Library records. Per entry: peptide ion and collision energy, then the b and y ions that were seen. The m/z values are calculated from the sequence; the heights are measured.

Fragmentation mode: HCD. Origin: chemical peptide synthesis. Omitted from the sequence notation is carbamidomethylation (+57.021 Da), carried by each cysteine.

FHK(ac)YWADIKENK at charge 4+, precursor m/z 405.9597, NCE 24
147.113 (8.0) = y1
259.650 (2.0) = y4++
261.156 (13.0) = y2
285.135 (24.0) = b2
316.192 (100.0) = y5++
335.178 (2.0) = y8+++
373.706 (23.0) = y6++
390.198 (17.0) = y3
402.695 (19.0) = b5++
409.224 (69.0) = y7++
438.214 (3.0) = b6++
455.240 (48.0) = b3
491.921 (7.0) = y11+++
495.727 (6.0) = b7++
502.264 (29.0) = y8++
518.293 (25.0) = y4
583.796 (2.0) = y9++
618.303 (35.0) = b4
631.377 (10.0) = y5
746.404 (13.0) = y6
804.383 (5.0) = b5
817.441 (8.0) = y7
875.420 (2.0) = b6

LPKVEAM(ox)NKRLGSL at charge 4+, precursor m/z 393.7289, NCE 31
132.102 (19.0) = y1
211.144 (3.0) = b2
219.134 (4.0) = y2
394.243 (9.0) = y7++
454.590 (11.0) = y12+++
480.938 (7.0) = b13+++
486.941 (100.0) = y13+++
503.279 (20.0) = y9++
545.341 (14.0) = y5
567.800 (21.0) = y10++
617.335 (72.0) = y11++
681.382 (59.0) = y12++
787.478 (8.0) = y7
1005.551 (4.0) = y9

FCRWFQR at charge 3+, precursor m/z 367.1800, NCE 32
175.119 (28.0) = y1
303.178 (14.0) = y2
308.106 (1.0) = b2
325.647 (1.0) = b4++
396.717 (14.0) = y5++
450.246 (22.0) = y3
464.207 (5.0) = b3
476.732 (100.0) = y6++
636.325 (27.0) = y4
650.287 (12.0) = b4
797.355 (2.0) = b5

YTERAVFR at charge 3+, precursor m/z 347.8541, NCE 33
175.119 (37.0) = y1
322.187 (20.0) = y2
324.701 (26.0) = y5++
389.222 (42.0) = y6++
421.256 (13.0) = y3
439.746 (100.0) = y7++
492.293 (32.0) = y4

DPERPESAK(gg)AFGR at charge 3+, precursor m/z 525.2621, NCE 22
175.119 (4.4) = y1
213.087 (8.9) = b2
232.140 (17.8) = y2
342.130 (8.9) = b3
346.696 (40.0) = y5++
362.667 (2.2) = b6++
379.209 (46.7) = y3
382.214 (22.2) = y6++
406.183 (8.9) = b7++
425.730 (24.4) = y7++
441.701 (13.3) = b8++
450.246 (100.0) = y4
498.231 (22.2) = b4
538.778 (28.9) = y9++
562.770 (80.0) = b9++
598.289 (42.2) = b10++
616.828 (37.8) = y10++
671.823 (15.6) = b11++
681.350 (64.5) = y11++
692.384 (22.2) = y5
724.326 (17.8) = b6
729.876 (6.7) = y12++
763.421 (6.7) = y6
811.358 (15.6) = b7
850.453 (4.4) = y7
882.395 (31.1) = b8

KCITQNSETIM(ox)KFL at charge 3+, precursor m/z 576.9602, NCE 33
132.102 (100.0) = y1
279.170 (20.7) = y2
289.133 (17.2) = b2
334.196 (10.3) = y5++
373.187 (10.3) = b6++
402.217 (41.4) = b3
407.265 (44.8) = y3
416.703 (24.1) = b7++
503.265 (27.6) = b4
531.748 (3.4) = b9++
554.301 (37.9) = y4
631.323 (31.0) = b5
667.385 (13.8) = y5
745.366 (34.5) = b6
768.432 (24.1) = y6
832.398 (10.3) = b7
961.441 (6.9) = b8
984.507 (6.9) = y8
1062.488 (6.9) = b9

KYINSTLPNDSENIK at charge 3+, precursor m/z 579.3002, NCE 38
147.113 (37.0) = y1
260.197 (17.0) = y2
292.166 (11.0) = b2
353.174 (3.0) = y6++
374.240 (33.0) = y3
405.250 (34.0) = b3
458.722 (68.0) = y8++
503.282 (22.0) = y4
519.293 (15.0) = b4
590.314 (51.0) = y5
606.325 (17.0) = b5
705.341 (59.0) = y6
707.372 (45.0) = b6
819.384 (91.0) = y7
916.437 (100.0) = y8
1029.521 (3.0) = y9

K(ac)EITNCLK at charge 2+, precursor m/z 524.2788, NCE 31
147.113 (26.0) = y1
260.197 (10.0) = y2
300.155 (61.0) = b2
413.239 (20.0) = b3
420.228 (12.0) = y3
439.226 (18.0) = y7++
534.270 (17.0) = y4
628.330 (2.0) = b5
635.318 (59.0) = y5
748.402 (100.0) = y6
788.361 (5.0) = b6
877.445 (33.0) = y7

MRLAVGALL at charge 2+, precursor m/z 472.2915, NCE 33
132.102 (24.0) = y1
245.186 (13.0) = y2
288.149 (2.0) = b2
350.202 (1.0) = b7++
401.233 (1.0) = b3
472.270 (4.0) = b4
543.350 (4.0) = y6
571.338 (5.0) = b5
628.360 (23.0) = b6
699.397 (100.0) = b7
812.481 (28.0) = b8

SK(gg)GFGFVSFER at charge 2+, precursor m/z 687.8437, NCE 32
175.119 (6.0) = y1
304.162 (2.0) = y2
330.177 (10.0) = b2
387.199 (5.0) = b3
451.230 (3.0) = y3
534.267 (3.0) = b4
538.262 (13.0) = y4
637.330 (10.0) = y5
644.328 (4.0) = y10++
738.357 (2.0) = b6
784.399 (6.0) = y6
837.425 (1.0) = b7
841.420 (32.0) = y7
988.489 (18.0) = y8
1045.510 (100.0) = y9

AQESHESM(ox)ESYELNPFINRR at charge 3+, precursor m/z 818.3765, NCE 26
200.103 (50.0) = b2
886.425 (100.0) = y14++
950.947 (100.0) = y15++
1019.476 (50.0) = y16++
1062.992 (100.0) = y17++
1127.513 (100.0) = y18++

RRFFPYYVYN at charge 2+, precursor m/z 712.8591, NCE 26
133.061 (13.0) = y1
296.124 (30.0) = y2
313.210 (6.0) = b2
434.235 (10.0) = b6++
515.767 (51.0) = b7++
565.301 (81.0) = b8++
607.346 (10.0) = b4
646.832 (100.0) = b9++
818.372 (7.0) = y6
1030.526 (7.0) = b7
1129.594 (15.0) = b8